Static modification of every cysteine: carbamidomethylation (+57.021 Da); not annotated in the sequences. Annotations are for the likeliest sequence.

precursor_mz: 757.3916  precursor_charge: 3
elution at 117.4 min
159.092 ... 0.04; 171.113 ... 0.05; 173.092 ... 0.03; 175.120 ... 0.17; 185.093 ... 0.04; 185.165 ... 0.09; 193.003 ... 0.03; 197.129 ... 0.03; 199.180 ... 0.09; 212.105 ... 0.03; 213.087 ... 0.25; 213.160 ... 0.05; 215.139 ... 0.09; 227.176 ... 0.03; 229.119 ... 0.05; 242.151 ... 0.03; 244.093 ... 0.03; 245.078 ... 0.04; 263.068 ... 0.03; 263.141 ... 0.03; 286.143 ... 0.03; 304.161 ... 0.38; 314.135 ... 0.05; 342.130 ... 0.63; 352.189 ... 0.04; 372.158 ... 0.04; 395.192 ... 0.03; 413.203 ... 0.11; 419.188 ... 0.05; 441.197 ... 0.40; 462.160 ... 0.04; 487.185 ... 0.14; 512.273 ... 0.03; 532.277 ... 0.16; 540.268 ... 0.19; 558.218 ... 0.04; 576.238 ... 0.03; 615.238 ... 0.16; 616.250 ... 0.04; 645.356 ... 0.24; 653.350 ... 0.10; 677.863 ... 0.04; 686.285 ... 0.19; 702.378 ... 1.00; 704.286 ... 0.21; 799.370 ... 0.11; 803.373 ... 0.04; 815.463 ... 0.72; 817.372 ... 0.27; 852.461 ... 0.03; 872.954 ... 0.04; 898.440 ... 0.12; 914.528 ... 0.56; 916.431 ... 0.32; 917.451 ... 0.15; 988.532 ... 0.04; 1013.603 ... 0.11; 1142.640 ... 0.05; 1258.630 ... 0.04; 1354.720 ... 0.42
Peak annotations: int(IG) (171.113) | y1+ (175.120) | int(PD-CO) (185.093) | int(LV-CO) (185.165) | int(VP) (197.129) | int(LI-CO) (199.180) | int(PD) (213.087) | int(LV) (213.160) | a2+ (215.139) | int(LI) (227.176) | int(EV) (229.119) | int(GAL) (242.151) | int(DAG) (244.093) | int(DE) (245.078) | int(M(+15.99)D) (263.068) | y2+ (304.161) | int(PDE) (342.130) | b3-H2O+ (372.158) | y3+ (419.188) | b4-CH4SO+ (441.197) | b4-H2O+ (487.185) | y4+ (532.277) | int(PDEVV) (540.268) | b5-H2O+ (558.218) | b5+ (576.238) | b6-H2O+ (615.238) | y5+ (645.356) | int(PDEVVI) (653.350) | y12++ (677.863) | b7-H2O+ (686.285) | y6+ (702.378) | b7+ (704.286) | b8-H2O+ (799.370) | y7+ (815.463) | b8+ (817.372) | b9-H2O+ (898.440) | y8+ (914.528) | y9+ (1013.603) | y10+ (1142.640) | y12+ (1354.720)
Possible identities: {"EIM(+15.99)DAGALVPDEVVIGLIDER": "confident, 99%"}
Mods: oxidation on M3
Molecular formula: C98H164N24O35S
Precursor error: +0.8 ppm
Protein match: Adenylate kinase (adk, A0ABX6EIL0)
Position in protein: 51-71

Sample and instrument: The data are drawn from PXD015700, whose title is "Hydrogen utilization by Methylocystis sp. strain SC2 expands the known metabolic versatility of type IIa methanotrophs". The origin of the sample is Methylocystis hydrogenophila. Sample details: strain: SC2; material: cells. The digestion used trypsin. Instrument used: Q Exactive.